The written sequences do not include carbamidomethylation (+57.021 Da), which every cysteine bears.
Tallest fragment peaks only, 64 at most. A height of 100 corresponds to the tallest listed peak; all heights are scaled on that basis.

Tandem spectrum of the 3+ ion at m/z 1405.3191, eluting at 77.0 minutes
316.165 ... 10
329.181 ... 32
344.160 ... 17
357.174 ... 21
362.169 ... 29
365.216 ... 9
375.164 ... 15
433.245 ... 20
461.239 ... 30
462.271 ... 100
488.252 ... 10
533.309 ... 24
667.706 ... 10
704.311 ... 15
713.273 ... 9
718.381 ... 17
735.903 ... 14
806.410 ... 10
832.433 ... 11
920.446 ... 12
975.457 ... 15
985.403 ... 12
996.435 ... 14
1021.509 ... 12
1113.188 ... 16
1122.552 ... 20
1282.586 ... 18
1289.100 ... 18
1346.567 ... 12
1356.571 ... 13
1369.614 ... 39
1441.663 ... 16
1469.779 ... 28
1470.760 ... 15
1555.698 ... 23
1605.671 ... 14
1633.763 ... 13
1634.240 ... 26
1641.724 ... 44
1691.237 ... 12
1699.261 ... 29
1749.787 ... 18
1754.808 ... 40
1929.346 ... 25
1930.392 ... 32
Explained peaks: y3 (365.216); y4 (462.271); y5 (533.309); y7 (806.410); y8 (920.446); y9 (1021.509); y10 (1122.552); y11 (1282.586); y12 (1369.614); y15 (1641.724); y16 (1754.808); y28^2+ (1555.698); y30^2+ (1633.763); y31^2+ (1699.261); y35^2+ (1929.346); b4 (357.174); a4 (329.181); int APF (316.165); int PTY-18 (344.160); int PTY (362.169); int PTYV (461.239)
Possible identities:
1. GADIPTYVMGVNEQDYGHDVANIISNASCTTNCLAPFAK, probable, 90%
Modifications: only the fixed ones; Calculated mass: 4212.9191 Da; Error: +3.9 ppm; Bonds covered: 15 of 38; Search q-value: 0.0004; Stretches of unproven order: G1-I4, P5-V8, G10-V11, N12-I23, S25-A27, C33-L34, F37-K39

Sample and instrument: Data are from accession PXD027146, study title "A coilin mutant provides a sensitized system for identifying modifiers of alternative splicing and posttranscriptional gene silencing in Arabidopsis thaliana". The sample analysed here came from Arabidopsis thaliana. Experimental condition: strain: Col-0; material: seedlings; time: 2 weeks old. The protease here was trypsin. The spectra come from Q Exactive, and fragmentation was by HCD.